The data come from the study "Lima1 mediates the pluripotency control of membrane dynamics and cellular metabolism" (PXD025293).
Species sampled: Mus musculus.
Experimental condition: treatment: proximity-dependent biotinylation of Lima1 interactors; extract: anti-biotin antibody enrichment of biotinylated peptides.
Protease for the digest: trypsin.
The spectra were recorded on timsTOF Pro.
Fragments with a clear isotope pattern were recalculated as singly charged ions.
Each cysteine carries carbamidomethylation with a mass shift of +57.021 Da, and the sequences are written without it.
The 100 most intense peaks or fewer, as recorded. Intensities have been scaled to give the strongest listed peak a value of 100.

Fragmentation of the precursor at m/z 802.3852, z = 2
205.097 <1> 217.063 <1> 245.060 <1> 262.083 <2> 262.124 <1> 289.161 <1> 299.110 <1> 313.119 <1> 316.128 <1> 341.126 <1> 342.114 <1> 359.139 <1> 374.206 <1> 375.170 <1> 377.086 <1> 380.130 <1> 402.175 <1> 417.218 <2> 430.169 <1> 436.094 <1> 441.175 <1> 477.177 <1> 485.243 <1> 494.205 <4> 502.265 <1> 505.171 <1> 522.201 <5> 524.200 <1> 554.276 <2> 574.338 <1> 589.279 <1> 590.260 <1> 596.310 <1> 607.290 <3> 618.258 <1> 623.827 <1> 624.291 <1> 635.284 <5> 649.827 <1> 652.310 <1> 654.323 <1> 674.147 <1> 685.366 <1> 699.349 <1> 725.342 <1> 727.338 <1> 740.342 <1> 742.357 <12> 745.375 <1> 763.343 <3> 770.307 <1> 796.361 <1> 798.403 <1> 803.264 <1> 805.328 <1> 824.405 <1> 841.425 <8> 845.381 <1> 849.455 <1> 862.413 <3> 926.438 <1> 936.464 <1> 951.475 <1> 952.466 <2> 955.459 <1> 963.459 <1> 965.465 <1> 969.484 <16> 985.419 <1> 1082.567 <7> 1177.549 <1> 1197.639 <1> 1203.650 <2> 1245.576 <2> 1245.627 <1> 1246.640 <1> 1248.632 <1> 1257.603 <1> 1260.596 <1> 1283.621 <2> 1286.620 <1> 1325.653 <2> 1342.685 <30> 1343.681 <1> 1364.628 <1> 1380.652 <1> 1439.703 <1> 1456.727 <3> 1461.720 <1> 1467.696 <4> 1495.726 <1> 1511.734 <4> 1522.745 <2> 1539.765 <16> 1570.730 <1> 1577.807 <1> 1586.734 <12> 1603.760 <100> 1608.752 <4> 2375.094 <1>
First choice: M[Oxidation]NPYIQVTSHQNR - 0.99
Precursor mass error: -0.9 ppm; Explained intensity: 76%; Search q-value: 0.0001; From protein: Ubiquitin-like modifier-activating enzyme 1 (Uba1, Q02053); Residues: 539-551; Organism: Mus musculus; Observed mass: 1602.756 Da; Cleavage: one end was not made by the enzyme; Order taken from the database: N12-R13
Assigned peaks:
* 1603.760 = p
* 1342.685 = y11
* 969.484 = y8
* 742.357 = y6
* 841.425 = y7
* 1082.567 = y9
* 635.284 = b5
* 522.201 = b4
* 494.205 = a4
* 607.290 = a5
* 1456.727 = y12
* 763.343 = b6
* 862.413 = b7
* 554.276 = y4
* 1325.653 = y11-NH3
* 262.083 = b2
* 952.466 = y8-NH3
* 417.218 = y3
* 359.139 = b3
* 502.265 = internal-PYIQ
* 374.206 = internal-PYI
* 618.258 = b5-NH3
* 699.349 = b6-CH4SO
* 1343.681 = y11 iso1
* 505.171 = b4-NH3
* 1245.627 = y10
* 963.459 = b8
* 1439.703 = y12-NH3
* 342.114 = b3-NH3
* 341.126 = b3-H2O
* 951.475 = y8-H2O
* 245.060 = b2-NH3
* 824.405 = y7-NH3
* 1246.640 = y10 iso1
* 845.381 = b7-NH3
* 485.243 = y8++
* 289.161 = y2